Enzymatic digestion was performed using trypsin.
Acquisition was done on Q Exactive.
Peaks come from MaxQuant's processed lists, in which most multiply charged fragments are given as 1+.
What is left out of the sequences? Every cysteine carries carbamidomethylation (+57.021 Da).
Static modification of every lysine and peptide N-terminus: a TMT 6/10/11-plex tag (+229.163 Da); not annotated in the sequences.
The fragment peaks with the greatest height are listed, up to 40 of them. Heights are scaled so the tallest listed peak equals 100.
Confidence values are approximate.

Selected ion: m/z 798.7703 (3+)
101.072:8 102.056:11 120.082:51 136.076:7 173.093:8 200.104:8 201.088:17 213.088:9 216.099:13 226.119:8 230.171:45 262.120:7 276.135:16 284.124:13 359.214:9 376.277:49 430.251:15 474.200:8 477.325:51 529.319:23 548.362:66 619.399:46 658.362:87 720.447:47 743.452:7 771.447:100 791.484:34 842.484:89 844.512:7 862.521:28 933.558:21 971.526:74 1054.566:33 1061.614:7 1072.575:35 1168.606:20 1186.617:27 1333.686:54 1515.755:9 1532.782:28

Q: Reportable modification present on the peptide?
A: Yes. On the peptide: deamidation on Q1.

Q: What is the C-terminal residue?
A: That is lysine (K).

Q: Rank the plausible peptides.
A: Q(+0.98)AVEIAETNFQAAATAATK
Assignment confidence: 99%

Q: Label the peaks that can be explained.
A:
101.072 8 immonium Q
102.056 11 immonium E
120.082 51 immonium F
136.076 7 ?
173.093 8 int(AT)
200.104 8 int(QA)
201.088 17 int(AE)
213.088 9 ?
216.099 13 int(TN)
226.119 8 ?
230.171 45 whole tag
262.120 7 int(NF)
276.135 16 int(FQ)
284.124 13 ?
359.214 9 b1
376.277 49 y1
430.251 15 b2
474.200 8 ?
477.325 51 y2
529.319 23 b3
548.362 66 y3
619.399 46 y4
658.362 87 b4
720.447 47 y5
743.452 7 a5
771.447 100 b5
791.484 34 y6
842.484 89 b6
844.512 7 y7-H2O
862.521 28 y7
933.558 21 y8
971.526 74 b7
1054.566 33 b8-H2O
1061.614 7 y9
1072.575 35 b8
1168.606 20 b9-H2O
1186.617 27 b9
1333.686 54 b10
1515.755 9 b12-NH3
1532.782 28 b12